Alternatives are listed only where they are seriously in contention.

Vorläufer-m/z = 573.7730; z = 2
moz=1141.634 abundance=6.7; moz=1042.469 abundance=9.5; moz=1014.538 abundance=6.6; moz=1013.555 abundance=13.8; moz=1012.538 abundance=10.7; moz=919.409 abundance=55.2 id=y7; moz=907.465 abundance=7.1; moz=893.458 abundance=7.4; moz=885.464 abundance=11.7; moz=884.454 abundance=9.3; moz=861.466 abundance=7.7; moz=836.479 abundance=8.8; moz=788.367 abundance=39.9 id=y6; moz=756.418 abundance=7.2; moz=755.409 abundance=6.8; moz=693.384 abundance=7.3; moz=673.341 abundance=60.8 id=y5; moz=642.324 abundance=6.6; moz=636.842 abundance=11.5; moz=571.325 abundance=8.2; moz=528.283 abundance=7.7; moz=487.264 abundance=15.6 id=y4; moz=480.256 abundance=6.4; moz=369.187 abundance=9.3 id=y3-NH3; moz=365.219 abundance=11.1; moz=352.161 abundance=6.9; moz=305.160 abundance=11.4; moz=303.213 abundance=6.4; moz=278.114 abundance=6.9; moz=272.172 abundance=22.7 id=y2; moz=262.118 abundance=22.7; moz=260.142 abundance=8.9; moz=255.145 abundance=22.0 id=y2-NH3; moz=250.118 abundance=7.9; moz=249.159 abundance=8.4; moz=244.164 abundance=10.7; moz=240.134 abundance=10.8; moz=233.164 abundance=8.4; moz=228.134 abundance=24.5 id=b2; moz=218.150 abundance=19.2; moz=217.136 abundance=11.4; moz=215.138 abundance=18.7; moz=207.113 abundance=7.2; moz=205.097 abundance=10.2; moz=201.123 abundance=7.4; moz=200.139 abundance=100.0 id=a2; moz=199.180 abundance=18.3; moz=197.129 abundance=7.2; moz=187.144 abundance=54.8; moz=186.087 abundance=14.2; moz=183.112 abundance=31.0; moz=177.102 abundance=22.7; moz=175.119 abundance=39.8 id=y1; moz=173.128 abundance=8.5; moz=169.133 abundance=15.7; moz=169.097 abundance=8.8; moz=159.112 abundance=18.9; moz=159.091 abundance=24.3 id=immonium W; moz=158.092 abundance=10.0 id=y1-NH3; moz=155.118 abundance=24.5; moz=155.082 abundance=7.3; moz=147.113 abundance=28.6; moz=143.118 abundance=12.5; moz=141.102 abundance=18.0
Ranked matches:
1. NLMDWTNPR (confidence 0.99)
Molecular formula: C49H75N15O15S; Monoisotopic mass: 1145.5288 Da; Error: +2.3 ppm; Bond coverage: 6 of 8; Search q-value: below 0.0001; Organism: Equus caballus; Observed mass: 1145.531 Da; Stretches of unproven order: N1-L2, T6-N7
Probably co-isolated: AGGFLMKKELNYFAK, charge 3, m/z 572.98; its peaks: 147.113 = y1, 186.087 = b3, 218.150 = y2, 365.219 = y3, 528.283 = y4, 642.324 = y5, 755.409 = y6, 884.454 = y7, 1012.538 = y8

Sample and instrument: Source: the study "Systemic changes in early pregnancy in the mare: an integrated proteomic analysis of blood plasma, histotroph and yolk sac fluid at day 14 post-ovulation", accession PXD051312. The sample under study is from Equus caballus. Digestion of the proteins employed trypsin. Fragmented using HCD.